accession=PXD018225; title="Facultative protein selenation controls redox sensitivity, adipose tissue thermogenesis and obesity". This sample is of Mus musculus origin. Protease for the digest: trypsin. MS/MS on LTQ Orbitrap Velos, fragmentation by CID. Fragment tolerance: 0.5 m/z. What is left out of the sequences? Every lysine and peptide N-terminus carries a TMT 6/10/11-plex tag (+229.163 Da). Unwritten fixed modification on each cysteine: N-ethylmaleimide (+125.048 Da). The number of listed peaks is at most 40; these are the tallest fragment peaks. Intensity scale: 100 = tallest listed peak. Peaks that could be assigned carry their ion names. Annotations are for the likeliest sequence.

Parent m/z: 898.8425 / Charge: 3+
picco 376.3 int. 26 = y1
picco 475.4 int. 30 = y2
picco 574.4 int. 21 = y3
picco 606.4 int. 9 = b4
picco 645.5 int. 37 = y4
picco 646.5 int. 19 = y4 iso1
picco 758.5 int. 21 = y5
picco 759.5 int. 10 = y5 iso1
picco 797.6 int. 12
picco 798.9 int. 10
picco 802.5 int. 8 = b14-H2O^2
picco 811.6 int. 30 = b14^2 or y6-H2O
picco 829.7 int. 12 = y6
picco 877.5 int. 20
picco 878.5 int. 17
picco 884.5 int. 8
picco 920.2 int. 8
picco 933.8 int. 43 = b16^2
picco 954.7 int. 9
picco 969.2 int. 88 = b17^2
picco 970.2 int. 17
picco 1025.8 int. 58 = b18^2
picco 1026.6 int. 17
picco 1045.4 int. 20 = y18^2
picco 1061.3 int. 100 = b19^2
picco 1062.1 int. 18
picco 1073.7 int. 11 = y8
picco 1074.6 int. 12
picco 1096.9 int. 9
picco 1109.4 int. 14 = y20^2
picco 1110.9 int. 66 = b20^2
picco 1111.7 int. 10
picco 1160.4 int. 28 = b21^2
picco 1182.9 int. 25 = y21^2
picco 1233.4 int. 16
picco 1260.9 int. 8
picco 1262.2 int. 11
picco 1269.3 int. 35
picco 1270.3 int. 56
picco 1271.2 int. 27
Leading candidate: TFGAPRPYSSSGPSPFALAVVK (high, 99%)
Calculated monoisotopic mass: 2693.4947 Da | Precursor mass error: +4.1 ppm | Species: Mus musculus | Neutral mass: 2693.506 Da | Order taken from the database: G3-A4, P5-S14, P15-F16